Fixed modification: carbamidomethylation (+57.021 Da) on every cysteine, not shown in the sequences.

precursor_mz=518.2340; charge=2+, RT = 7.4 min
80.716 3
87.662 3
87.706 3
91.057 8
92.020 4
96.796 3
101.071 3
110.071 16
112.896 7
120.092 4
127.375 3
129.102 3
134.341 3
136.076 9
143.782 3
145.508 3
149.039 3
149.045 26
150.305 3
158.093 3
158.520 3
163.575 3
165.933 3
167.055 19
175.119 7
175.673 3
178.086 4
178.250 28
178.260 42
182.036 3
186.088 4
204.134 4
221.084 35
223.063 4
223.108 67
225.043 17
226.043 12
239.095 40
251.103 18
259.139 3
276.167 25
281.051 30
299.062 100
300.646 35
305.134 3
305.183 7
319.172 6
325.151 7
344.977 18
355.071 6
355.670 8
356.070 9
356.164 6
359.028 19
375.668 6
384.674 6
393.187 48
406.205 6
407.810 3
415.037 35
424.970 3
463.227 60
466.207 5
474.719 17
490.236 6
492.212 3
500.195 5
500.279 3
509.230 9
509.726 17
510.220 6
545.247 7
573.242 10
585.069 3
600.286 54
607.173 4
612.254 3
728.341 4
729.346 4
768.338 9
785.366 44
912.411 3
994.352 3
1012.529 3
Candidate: SYGQHGSGSR, 99%
Modifications: none
Theoretical neutral mass: 1034.4530 Da
Explained intensity: 44%
Backbone bonds with an ion: 8 of 9
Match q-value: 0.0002
Protein: Hornerin (HRNR, Q86YZ3)
Taxon: Homo sapiens
Cleavage: one end was not made by the enzyme
Order not shown by the fragments: G8-S9
Annotation:
a2 223.108
y5 463.227
y6 600.286
y8 2+ 393.187
y8 785.366
y6 2+ 300.646
b2 251.103
precursor-NH3 2+ 509.726
y9 2+ 474.719
immonium H 110.071
b5 573.242
y8-NH3 768.338
immonium Y 136.076
precursor-H2O 2+ 509.230
y7-H2O 2+ 355.670
y1 175.119
a5 545.247
y4 406.205
y8-NH3 2+ 384.674
y3 319.172
y7-NH3 2+ 356.164
y9-NH3 2+ 466.207
int GQ 186.088
y7 728.341
immonium Q 101.071
b6-H2O 612.254
y1-NH3 158.093

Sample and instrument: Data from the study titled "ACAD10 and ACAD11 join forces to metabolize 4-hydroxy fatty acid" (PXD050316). Sample organism: Homo sapiens. Experimental condition: material: cell lysate affinity pull-down; extract: anti-HA pull-down. The proteins underwent trypsin digestion. Spectra were recorded on Orbitrap Fusion Lumos using HCD fragmentation.